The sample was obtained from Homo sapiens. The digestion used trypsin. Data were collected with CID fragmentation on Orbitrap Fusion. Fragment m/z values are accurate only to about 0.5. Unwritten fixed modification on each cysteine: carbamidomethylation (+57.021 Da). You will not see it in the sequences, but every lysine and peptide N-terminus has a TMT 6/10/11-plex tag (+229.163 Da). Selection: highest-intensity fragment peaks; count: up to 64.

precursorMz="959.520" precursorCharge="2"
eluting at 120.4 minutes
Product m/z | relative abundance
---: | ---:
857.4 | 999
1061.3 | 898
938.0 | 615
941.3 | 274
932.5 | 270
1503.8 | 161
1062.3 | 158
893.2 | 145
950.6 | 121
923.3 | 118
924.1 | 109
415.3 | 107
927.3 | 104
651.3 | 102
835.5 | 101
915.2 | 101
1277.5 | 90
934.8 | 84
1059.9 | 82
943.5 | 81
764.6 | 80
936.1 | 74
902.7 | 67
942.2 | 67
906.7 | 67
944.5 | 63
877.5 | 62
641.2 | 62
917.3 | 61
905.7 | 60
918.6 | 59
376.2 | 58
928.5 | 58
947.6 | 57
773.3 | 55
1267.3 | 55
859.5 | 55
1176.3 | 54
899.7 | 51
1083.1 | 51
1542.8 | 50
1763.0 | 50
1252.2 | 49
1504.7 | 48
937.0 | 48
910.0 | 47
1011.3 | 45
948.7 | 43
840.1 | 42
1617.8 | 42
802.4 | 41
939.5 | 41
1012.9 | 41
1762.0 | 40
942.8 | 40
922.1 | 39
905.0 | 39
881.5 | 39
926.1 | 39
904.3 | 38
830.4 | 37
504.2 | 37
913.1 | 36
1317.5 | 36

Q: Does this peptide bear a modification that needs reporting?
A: No, none.

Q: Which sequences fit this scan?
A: ANPETDPEALFQK
Reliability: very strong

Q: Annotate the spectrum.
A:
ion	m/z
y1	376.2
b2	415.3
y2	504.2
b4	641.2
y3	651.3
y4	764.6
y5	835.5
b6	857.4
y6-NH3	947.6
y6-NH3 isotope	948.7
p-H2O++	950.6
y7	1061.3
y7 isotope	1062.3
y9	1277.5
y11	1503.8
y11 isotope	1504.7
b12	1542.8
y12	1617.8

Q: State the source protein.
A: SAGA-associated factor 29 (SGF29, Q96ES7), residues 218 to 230.

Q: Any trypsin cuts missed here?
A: No missed sites.

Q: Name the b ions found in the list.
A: b2, b4, b6 and b12.

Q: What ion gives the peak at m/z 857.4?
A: Identity of m/z 857.4: b6 - the first 6 residues (ANPETD), charge 1+.